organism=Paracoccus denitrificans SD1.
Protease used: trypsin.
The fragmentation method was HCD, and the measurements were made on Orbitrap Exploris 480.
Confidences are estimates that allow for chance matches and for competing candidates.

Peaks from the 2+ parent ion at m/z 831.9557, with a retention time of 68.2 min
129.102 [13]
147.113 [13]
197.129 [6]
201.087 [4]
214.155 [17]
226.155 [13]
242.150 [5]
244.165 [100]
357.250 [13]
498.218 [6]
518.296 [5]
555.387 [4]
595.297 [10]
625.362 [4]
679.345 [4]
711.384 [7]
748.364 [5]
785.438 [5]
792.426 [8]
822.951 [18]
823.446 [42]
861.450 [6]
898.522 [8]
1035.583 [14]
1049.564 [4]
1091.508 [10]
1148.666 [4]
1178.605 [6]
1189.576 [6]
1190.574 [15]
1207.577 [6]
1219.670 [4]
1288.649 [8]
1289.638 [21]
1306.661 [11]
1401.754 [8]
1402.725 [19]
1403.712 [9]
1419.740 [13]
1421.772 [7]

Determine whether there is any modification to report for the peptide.
Yes, record deamidation on N9.

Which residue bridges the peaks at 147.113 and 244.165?
Between the peaks lies a gap of 97.052, matching proline (P), for which the residue mass is 97.053.

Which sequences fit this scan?
QIGDTIHIN(deam)DVVLPK (prob. 95%)

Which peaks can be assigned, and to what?
y1-H2O = 129.102, y1 = 147.113, a2 = 214.155, y2-H2O = 226.155, b2 = 242.150, y2 = 244.165, y3 = 357.250, b5-NH3 = 498.218, y9 2+ = 518.296, y5 = 555.387, b11-H2O 2+ = 595.297, y11 2+ = 625.362, y13 2+ = 711.384, b7-NH3 = 748.364, y7 = 785.438, precursor-H2O 2+ = 822.951, precursor-NH3 2+ = 823.446, b8-NH3 = 861.450, y8 = 898.522, y9 = 1035.583, b10-NH3 = 1091.508, y10 = 1148.666, b11-H2O = 1189.576, b11-NH3 = 1190.574, b12-H2O = 1288.649, b12-NH3 = 1289.638, b12 = 1306.661, b13-NH3 = 1402.725, b13 = 1419.740, y13 = 1421.772